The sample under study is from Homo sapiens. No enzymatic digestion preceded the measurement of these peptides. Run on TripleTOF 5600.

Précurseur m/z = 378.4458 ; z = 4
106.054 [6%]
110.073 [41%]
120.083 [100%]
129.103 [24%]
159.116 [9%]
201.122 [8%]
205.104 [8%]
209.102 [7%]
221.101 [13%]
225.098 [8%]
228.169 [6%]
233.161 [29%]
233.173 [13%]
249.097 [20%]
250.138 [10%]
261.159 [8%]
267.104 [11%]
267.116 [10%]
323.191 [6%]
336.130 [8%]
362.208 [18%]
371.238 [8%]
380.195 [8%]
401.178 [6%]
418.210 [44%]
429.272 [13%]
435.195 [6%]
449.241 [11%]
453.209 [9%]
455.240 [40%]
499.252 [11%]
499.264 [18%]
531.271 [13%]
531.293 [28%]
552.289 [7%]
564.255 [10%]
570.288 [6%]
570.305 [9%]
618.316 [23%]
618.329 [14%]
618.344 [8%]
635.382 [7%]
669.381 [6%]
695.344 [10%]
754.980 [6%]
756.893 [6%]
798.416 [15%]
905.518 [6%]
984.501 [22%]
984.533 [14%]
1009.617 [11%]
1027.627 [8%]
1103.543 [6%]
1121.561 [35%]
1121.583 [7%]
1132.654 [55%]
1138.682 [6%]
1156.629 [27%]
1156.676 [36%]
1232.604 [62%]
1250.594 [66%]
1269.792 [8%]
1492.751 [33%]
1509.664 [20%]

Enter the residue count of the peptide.
14 residues long.

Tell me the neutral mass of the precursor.
Multiplying (m/z − 1.00728) by 4 gives a neutral mass of 1509.754 Da.

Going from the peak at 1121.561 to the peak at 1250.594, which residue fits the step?
That is a gap of 129.033, so it matches glutamate (E) (residue mass 129.043).

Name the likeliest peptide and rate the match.
FIEHSVEVAHGKAS, 99%

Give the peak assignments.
[(106.054, "y1"), (110.073, "H immonium"), (120.083, "F immonium"), (209.102, "internal AH"), (225.098, "internal HS"), (233.161, "a2"), (250.138, "y5 2+"), (261.159, "b2"), (362.208, "y4"), (380.195, "internal IEH"), (449.241, "y9 2+"), (453.209, "internal EHSV"), (455.240, "y13 3+"), (499.264, "y5"), (552.289, "y6-H2O"), (570.305, "y6"), (669.381, "y7"), (695.344, "b6-H2O"), (798.416, "y8"), (984.501, "y10"), (1103.543, "y11-H2O"), (1121.561, "y11"), (1232.604, "y12-H2O"), (1250.594, "y12")]

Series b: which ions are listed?
b2.

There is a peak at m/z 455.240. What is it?
m/z 455.240 is assigned as y13 3+, that is, the last 13 residues (IEHSVEVAHGKAS), charge 3+.

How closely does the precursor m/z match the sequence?
By calculation the m/z is 378.4467, which means an error of -2.3 ppm.